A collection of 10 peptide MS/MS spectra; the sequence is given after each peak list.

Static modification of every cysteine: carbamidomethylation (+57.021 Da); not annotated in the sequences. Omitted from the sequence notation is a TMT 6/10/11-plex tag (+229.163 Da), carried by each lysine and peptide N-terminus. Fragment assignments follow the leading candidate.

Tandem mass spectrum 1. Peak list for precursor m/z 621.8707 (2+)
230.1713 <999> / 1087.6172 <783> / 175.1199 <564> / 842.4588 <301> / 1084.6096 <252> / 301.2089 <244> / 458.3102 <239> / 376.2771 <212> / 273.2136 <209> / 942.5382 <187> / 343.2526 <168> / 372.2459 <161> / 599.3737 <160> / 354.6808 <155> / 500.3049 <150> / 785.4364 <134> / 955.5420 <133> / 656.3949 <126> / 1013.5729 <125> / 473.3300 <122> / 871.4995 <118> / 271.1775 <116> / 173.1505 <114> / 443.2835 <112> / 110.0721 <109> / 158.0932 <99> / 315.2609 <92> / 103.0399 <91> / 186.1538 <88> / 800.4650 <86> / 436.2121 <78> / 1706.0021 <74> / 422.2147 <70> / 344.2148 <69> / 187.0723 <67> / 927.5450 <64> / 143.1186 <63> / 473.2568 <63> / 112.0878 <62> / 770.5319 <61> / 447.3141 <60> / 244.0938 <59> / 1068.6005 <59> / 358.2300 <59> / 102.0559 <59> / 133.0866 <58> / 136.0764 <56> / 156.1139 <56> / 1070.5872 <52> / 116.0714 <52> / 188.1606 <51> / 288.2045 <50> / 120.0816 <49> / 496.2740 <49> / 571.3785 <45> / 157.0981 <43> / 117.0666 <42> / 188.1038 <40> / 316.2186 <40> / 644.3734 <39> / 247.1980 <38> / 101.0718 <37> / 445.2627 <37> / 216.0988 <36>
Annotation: imm. E (102.0559); imm. R-NH3 (112.0878); y1-NH3 (158.0932); y1 (175.1199); intact tag (230.1713); int(GEG) (244.0938); y2-NH3 (271.1775); a1 (273.2136); y2 (288.2045); b1 (301.2089); b2 (372.2459); b3 (443.2835); y4 (458.3102); b4 (500.3049); a5 (571.3785); b5 (599.3737); y6 (644.3734); b6 (656.3949); b7 (785.4364); y8 (800.4650); b8 (842.4588); y9 (871.4995); a9 (927.5450); y10 (942.5382); b9 (955.5420)
Plausible peptides:
1. AAAGVGEGLIR (prob. 0.99)
Modified residues: only the fixed ones

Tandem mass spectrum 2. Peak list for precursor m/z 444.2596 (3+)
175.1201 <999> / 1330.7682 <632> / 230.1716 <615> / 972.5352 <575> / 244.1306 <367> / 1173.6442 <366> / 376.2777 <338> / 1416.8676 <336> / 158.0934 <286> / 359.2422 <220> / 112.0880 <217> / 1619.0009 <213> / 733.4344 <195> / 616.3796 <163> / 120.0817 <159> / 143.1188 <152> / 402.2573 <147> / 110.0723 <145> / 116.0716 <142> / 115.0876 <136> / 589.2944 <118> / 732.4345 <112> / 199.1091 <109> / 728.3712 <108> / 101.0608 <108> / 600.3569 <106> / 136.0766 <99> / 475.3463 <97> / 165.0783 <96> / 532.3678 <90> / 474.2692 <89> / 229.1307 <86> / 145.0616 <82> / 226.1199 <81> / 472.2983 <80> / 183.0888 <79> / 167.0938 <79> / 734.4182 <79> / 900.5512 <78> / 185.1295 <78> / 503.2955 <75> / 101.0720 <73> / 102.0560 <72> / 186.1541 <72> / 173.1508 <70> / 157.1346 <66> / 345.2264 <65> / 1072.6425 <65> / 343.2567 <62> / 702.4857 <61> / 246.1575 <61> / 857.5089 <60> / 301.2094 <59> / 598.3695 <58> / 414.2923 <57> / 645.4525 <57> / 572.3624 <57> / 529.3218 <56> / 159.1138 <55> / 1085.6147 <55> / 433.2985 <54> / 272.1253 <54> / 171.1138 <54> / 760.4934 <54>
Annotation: imm. R-NH3 (112.0880); y1-NH3 (158.0934); y1 (175.1201); y2-NH3 (229.1307); intact tag (230.1716); y2 (246.1575); y3 (359.2422); b2 (402.2573); y4 (474.2692); y5 (589.2944); y6-NH3 (728.3712); b6 (857.5089); b7 (972.5352); b8 (1085.6147); prec (1330.7682)
Plausible peptides:
1. TAALRDDIAR (prob. 0.99)
Modified residues: only the fixed ones

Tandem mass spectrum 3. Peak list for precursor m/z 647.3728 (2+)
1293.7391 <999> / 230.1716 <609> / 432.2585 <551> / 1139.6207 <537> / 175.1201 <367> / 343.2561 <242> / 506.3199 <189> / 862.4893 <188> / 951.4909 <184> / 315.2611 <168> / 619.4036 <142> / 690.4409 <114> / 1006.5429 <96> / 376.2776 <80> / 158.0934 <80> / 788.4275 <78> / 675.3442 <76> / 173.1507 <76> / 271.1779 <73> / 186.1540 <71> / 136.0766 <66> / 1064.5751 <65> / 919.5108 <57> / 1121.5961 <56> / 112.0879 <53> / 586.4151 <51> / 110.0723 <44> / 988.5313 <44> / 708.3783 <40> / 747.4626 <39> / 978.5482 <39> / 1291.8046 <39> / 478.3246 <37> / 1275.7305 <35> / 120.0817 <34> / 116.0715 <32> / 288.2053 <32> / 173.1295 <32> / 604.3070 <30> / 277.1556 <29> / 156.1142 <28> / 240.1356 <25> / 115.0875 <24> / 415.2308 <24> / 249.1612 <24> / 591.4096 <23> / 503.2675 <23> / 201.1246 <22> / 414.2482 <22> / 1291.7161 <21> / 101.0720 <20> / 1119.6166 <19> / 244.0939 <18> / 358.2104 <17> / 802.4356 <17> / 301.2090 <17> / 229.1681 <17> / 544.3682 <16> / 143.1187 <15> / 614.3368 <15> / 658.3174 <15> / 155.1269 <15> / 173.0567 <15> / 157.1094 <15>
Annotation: imm. R-NH3 (112.0879); imm. Y (136.0766); y1-H2O (157.1094); y1-NH3 (158.0934); int(GD) (173.0567); int(SI-CO) (173.1295); y1 (175.1201); int(SI) (201.1246); intact tag (230.1716); int(AGD) (244.0939); int(YL-CO) (249.1612); y2-NH3 (271.1779); int(YL) (277.1556); y2 (288.2053); a1 (315.2611); b1 (343.2561); y3-NH3 (358.2104); y4-H2O (414.2482); y4-NH3 (415.2308); y4 (432.2585); a2 (478.3246); b2 (506.3199); a3 (591.4096); y6 (604.3070); b3 (619.4036); y7-NH3 (658.3174); y7 (675.3442); b4 (690.4409); b5 (747.4626); y8 (788.4275); b6 (862.4893); b7 (919.5108); y9 (951.4909); a8 (978.5482); b8-H2O (988.5313); b8 (1006.5429); prec (1293.7391)
Plausible peptides:
1. LYLAGDGSIR (prob. 0.99)
Modified residues: only the fixed ones

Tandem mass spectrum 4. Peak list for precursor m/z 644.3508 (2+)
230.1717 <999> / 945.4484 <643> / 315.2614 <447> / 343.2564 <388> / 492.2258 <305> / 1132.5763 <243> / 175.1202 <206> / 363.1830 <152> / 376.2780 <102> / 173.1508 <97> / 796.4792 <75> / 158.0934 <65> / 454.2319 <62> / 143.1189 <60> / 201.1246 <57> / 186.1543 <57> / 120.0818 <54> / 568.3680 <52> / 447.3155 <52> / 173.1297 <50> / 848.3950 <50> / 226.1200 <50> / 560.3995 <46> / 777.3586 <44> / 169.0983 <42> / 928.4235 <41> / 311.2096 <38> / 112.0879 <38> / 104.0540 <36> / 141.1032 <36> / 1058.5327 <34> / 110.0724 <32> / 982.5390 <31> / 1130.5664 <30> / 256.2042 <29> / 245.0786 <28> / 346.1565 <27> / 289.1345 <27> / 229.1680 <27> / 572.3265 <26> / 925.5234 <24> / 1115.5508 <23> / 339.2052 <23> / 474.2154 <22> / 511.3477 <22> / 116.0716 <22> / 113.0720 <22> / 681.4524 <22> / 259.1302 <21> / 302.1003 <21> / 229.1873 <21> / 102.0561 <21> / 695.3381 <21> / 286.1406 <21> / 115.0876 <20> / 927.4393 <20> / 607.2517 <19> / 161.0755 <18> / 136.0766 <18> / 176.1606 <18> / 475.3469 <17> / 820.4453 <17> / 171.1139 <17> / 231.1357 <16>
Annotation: imm. E (102.0561); imm. M (104.0540); imm. R-NH3 (112.0879); int(PA-CO) (141.1032); int(GI-CO) (143.1189); y1-NH3 (158.0934); int(PA) (169.0983); int(GI) (171.1139); y1 (175.1202); int(PAG) (226.1200); intact tag (230.1717); int(DE) (245.0786); int(GID) (286.1406); y2-NH3 (289.1345); int(DEG) (302.1003); a1 (315.2614); int(PAGI) (339.2052); b1 (343.2564); y3-NH3 (346.1565); y3 (363.1830); int(PAGID) (454.2319); y4-H2O (474.2154); y4 (492.2258); b3 (511.3477); b4 (568.3680); y5 (607.2517); b5 (681.4524); y7 (777.3586); b6 (796.4792); y8 (848.3950); b7 (925.5234); y9-H2O (927.4393); y9-NH3 (928.4235); y9 (945.4484); b8 (982.5390)
Plausible peptides:
1. IPAGIDEGMR (prob. 0.99)
Modified residues: only the fixed ones

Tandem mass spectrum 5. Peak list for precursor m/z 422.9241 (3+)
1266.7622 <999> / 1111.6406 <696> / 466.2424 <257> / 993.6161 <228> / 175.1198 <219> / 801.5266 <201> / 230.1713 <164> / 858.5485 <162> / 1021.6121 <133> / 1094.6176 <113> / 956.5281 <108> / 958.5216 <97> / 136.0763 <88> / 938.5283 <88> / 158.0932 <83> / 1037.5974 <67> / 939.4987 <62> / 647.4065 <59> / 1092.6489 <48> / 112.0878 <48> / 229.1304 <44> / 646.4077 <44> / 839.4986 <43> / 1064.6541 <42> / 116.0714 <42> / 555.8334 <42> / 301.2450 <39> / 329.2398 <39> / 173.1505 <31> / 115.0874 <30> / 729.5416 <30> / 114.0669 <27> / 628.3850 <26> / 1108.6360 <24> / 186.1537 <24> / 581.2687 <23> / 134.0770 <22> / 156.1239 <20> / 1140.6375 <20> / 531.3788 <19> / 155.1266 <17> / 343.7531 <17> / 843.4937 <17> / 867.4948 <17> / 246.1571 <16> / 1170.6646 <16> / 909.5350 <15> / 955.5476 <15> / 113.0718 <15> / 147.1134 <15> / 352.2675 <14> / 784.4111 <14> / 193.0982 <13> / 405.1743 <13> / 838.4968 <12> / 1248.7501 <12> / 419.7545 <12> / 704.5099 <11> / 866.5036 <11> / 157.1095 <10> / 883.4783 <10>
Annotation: imm. R-NH3 (112.0878); imm. Y (136.0763); y1-H2O (157.1095); y1-NH3 (158.0932); y1 (175.1198); y2-NH3 (229.1304); intact tag (230.1713); y2 (246.1571); a1 (301.2450); b1 (329.2398); b2^2 (343.7531); y4 (466.2424); y5 (581.2687); b3 (801.5266); b4 (858.5485); y6 (938.5283); a5 (993.6161); b5 (1021.6121); a6 (1064.6541); b6 (1092.6489); prec (1266.7622)
Plausible peptides:
1. VKDGYAR (prob. 0.99)
Modified residues: only the fixed ones

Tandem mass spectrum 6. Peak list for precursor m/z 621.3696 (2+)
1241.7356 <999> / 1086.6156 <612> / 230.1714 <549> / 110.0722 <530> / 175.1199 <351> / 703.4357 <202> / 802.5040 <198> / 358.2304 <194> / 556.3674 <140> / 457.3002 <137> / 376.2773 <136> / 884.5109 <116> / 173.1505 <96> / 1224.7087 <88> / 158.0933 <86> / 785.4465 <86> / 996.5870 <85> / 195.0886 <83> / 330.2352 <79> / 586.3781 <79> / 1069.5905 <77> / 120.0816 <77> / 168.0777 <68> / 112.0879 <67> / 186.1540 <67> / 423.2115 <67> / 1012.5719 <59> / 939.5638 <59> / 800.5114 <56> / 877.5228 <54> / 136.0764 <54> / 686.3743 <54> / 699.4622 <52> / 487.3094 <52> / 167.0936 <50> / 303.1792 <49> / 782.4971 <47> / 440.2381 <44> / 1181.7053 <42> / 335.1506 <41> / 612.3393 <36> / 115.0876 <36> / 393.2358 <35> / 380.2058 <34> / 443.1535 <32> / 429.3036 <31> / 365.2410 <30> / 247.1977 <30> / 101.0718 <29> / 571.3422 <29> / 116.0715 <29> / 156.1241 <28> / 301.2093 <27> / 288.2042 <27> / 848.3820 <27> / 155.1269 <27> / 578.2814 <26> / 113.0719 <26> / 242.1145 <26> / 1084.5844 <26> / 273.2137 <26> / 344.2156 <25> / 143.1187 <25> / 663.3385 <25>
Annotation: imm. Q (101.0718); imm. H (110.0722); imm. R-NH3 (112.0879); imm. F (120.0816); y1-NH3 (158.0933); y1 (175.1199); intact tag (230.1714); y3 (303.1792); a1 (330.2352); b1 (358.2304); y4-NH3 (423.2115); a2 (429.3036); y4 (440.2381); b2 (457.3002); b3 (556.3674); y6 (686.3743); b4 (703.4357); y7 (785.4465); b5 (802.5040); y8 (884.5109); b6 (939.5638); b7 (996.5870); prec (1241.7356)
Plausible peptides:
1. QVVFVHGAR (prob. 0.99)
Modified residues: only the fixed ones

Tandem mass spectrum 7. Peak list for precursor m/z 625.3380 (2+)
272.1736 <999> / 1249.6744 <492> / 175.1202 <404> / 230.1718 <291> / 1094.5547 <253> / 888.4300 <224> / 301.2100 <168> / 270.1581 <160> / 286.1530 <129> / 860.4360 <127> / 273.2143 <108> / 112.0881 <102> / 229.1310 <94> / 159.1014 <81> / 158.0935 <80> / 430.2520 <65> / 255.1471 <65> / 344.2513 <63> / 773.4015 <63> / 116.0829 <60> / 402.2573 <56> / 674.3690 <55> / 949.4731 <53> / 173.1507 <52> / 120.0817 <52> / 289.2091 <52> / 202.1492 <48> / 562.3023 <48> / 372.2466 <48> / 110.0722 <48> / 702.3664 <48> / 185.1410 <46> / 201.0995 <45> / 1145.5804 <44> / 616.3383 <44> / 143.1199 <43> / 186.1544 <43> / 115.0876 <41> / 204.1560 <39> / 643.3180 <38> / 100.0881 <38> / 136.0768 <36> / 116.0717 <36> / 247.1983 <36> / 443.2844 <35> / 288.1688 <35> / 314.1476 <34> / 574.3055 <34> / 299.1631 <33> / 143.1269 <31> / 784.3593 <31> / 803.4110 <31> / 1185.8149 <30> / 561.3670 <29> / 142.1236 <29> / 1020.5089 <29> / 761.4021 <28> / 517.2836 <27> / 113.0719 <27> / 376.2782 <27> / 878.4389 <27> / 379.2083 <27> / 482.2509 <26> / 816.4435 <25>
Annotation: imm. R-NH3 (112.0881); y1-NH3 (158.0935); y1 (175.1202); y2-NH3 (229.1310); intact tag (230.1718); a1 (273.2143); b1 (301.2100); a2 (344.2513); b2 (372.2466); b3 (443.2844); y6 (562.3023); prec-H2O^2 (616.3383); y10-H2O (860.4360); y10 (878.4389); y11 (949.4731); prec (1249.6744)
Plausible peptides:
1. AAASGTSSAAAR (prob. 0.90)
Modified residues: only the fixed ones

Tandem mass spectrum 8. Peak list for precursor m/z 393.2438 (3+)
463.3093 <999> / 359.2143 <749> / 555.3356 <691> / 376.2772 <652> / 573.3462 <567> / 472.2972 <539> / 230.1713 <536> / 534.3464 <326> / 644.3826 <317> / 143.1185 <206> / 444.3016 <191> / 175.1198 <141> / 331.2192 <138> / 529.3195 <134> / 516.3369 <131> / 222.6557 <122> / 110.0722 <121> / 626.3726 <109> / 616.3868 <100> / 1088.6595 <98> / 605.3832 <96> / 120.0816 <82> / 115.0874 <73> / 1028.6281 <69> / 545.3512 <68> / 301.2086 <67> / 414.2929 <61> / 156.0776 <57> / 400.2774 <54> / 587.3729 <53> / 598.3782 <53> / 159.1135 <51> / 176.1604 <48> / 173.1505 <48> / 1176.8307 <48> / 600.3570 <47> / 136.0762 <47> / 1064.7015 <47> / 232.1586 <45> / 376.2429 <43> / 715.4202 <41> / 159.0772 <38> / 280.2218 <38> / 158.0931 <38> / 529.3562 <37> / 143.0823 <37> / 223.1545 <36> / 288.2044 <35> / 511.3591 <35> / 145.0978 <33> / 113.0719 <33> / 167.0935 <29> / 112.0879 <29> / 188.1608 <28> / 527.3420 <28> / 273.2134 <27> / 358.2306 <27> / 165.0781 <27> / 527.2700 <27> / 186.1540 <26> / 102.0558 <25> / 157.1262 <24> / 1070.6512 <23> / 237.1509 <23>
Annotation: imm. E (102.0558); int(AA-CO) (115.0874); int(AA) (143.0823); int(AS) (159.0772); y2-H2O^2 (223.1545); intact tag (230.1713); y2^2 (232.1586); a1 (331.2192); b1 (359.2143); y1 (376.2772); a2 (444.3016); y2 (463.3093); b2 (472.2972); y3-H2O (516.3369); y3 (534.3464); a3 (545.3512); b3-H2O (555.3356); b3 (573.3462); y4-H2O (587.3729); y4 (605.3832); a4 (616.3868); b4-H2O (626.3726); b4 (644.3826); b5 (715.4202)
Plausible peptides:
1. EITAASK (prob. 0.99)
Modified residues: only the fixed ones

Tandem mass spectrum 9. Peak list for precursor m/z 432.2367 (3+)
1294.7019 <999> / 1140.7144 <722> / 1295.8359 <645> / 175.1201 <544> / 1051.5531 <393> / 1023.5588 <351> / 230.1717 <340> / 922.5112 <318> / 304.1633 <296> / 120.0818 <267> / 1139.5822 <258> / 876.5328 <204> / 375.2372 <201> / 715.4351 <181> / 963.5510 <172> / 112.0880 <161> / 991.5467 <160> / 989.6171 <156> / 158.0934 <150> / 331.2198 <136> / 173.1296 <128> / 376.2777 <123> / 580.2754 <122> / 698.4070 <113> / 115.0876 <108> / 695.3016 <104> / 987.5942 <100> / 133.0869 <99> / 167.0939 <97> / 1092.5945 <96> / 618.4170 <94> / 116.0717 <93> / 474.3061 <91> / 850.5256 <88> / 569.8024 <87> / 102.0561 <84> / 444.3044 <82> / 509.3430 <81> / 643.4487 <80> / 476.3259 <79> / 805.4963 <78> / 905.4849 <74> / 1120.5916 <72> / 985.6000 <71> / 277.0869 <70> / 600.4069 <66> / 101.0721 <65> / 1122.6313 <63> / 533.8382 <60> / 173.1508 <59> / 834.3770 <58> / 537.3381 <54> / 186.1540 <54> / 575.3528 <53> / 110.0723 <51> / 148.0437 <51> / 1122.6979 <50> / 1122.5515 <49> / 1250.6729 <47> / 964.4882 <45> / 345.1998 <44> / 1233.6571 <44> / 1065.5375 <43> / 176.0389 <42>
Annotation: imm. E (102.0561); imm. R-NH3 (112.0880); imm. F (120.0818); y1-NH3 (158.0934); y1 (175.1201); intact tag (230.1717); y2 (304.1633); b1 (331.2198); b2 (444.3044); y4 (580.2754); b3 (600.4069); y5 (695.3016); b4-NH3 (698.4070); b4 (715.4351); y6-NH3 (834.3770); a6 (963.5510); y7 (964.4882); b6 (991.5467); a7 (1092.5945); b7 (1120.5916); prec (1294.7019)
Plausible peptides:
1. TIRDFEER (prob. 0.99)
Modified residues: only the fixed ones

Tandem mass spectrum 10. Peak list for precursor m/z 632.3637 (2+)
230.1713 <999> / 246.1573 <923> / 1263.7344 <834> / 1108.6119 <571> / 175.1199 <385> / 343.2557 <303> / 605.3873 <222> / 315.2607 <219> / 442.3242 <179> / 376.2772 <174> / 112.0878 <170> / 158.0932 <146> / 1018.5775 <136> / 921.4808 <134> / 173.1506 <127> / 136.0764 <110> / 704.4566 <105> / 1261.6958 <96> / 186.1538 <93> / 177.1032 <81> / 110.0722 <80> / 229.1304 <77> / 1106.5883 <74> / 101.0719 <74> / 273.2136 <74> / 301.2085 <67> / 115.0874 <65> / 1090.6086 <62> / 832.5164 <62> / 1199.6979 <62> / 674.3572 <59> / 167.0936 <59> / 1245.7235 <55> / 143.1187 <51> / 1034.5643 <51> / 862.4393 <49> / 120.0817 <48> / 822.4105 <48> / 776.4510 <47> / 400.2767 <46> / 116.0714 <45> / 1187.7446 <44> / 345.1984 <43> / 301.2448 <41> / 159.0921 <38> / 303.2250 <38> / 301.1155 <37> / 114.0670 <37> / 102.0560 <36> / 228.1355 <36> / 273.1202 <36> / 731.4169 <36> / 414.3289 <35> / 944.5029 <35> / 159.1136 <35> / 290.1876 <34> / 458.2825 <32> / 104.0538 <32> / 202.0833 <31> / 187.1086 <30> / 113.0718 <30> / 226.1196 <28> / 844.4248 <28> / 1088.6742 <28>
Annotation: imm. Q (101.0719); imm. R-NH3 (112.0878); imm. Y (136.0764); y1-NH3 (158.0932); y1 (175.1199); y2-NH3 (229.1304); intact tag (230.1713); y2 (246.1573); a1 (315.2607); b1 (343.2557); a2 (414.3289); b2 (442.3242); b3 (605.3873); b4 (704.4566); y7 (822.4105); b5 (832.5164); y8 (921.4808); b7 (1018.5775); prec (1263.7344)
Plausible peptides:
1. IVYVQADAR (prob. 0.99)
Modified residues: only the fixed ones

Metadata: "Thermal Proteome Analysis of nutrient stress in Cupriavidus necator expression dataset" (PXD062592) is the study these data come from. The material is from Cupriavidus necator H16. The digestion used trypsin. The instrument used was Q Exactive. The peak lists were processed by MaxQuant, which moves fragments of known charge to their 1+ m/z.